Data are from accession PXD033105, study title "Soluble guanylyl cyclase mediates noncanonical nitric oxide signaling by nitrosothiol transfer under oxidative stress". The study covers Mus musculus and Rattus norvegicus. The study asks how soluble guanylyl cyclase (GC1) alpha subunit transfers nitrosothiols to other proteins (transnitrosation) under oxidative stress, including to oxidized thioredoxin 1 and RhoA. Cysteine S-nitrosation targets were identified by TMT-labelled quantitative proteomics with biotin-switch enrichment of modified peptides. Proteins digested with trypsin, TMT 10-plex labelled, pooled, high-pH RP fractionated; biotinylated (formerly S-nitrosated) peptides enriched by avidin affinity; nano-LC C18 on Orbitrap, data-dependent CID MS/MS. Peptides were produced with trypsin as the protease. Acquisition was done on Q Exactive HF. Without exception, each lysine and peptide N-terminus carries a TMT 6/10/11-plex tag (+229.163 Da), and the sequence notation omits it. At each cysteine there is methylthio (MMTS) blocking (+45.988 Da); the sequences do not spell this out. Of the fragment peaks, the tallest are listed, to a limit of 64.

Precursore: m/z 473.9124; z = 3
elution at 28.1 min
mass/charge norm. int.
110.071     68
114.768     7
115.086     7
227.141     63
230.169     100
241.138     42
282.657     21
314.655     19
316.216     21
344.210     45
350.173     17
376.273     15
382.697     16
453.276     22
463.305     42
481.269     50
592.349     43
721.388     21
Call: NHM(ox)AEESK
Certainty: very strong, 99%
Modifications: oxidation on M3; Molecular formula: C53[13C]8H100N14[15N]2O20S; Bonds covered: 7 of 7; Measured neutral mass: 1418.715 Da
Identified fragments:
- cleaved tag, 230.169
- imm(H), 110.071
- b2, 481.269
- b1, 344.210
- y3, 592.349
- b2++, 241.138
- y2, 463.305
- a2, 453.276
- y4, 721.388
- a1, 316.216
- b3++, 314.655
- b4++, 350.173
- y1, 376.273